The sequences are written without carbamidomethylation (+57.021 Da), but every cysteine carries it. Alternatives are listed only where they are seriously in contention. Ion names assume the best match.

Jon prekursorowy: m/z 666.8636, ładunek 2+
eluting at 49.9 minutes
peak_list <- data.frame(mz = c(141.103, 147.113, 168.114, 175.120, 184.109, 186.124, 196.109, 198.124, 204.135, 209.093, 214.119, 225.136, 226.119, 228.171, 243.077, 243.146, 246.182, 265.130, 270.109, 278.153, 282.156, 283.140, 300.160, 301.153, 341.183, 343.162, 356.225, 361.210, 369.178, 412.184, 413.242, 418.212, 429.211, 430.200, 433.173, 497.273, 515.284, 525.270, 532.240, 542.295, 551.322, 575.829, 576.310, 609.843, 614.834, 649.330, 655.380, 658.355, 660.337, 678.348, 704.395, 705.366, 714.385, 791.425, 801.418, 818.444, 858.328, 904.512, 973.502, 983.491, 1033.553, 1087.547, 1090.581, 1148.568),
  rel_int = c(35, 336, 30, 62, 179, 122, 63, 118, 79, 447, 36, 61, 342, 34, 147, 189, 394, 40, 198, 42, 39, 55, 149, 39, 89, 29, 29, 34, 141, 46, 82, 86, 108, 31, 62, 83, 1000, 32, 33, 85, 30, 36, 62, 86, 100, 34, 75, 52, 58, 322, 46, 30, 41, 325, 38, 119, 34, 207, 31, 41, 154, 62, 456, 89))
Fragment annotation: 147.113 y1 +K, 246.182 y2 +V, 361.210 y3 +D, 515.284 y5 +PG, 678.348 y6 +Y, 791.425 y7 +L, 904.512 y8 +I, 1033.553 y9 +E, 1090.581 y10 +G, 609.843 y11^2 +K, 243.146 b2 +NK, 429.211 b4 +GE, 542.295 b5 +I, 655.380 b6 +L, 818.444 b7 +Y, 1087.547 b10 +PGD, 228.171 y2-H2O, 497.273 y5-H2O, 660.337 y6-H2O, 225.136 b2-H2O, 226.119 b2-NH3, 282.156 b3-H2O, 283.140 b3-NH3, 412.184 b4-NH3, 525.270 b5-NH3, 801.418 b7-NH3, 658.355 prec-NH3^2, 186.124 internal-KG, 270.109 internal-PGD, 369.178 internal-PGDV, 413.242 internal-GEIL, 433.173 internal-YPGD
Candidate: NKGEILYPGDVK (near certain)
Modifications: none | Chemical formula: C60H97N15O19 | Monoisotopic mass: 1331.7085 Da | Explained intensity: 70% | Taxon: Bombyx mori | Stretches of unproven order: P8-G9

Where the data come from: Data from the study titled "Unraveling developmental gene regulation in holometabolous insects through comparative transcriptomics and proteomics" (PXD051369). Derived from Bombyx mori. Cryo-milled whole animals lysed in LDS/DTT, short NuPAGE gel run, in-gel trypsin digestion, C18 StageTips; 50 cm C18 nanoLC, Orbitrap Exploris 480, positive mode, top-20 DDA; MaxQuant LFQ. The sample: material: whole animal; time: pupa, day 3 post-pupation; stage: pupa. Peptides were produced with trypsin as the protease. The spectra come from Orbitrap Exploris 480, and fragmentation was by HCD.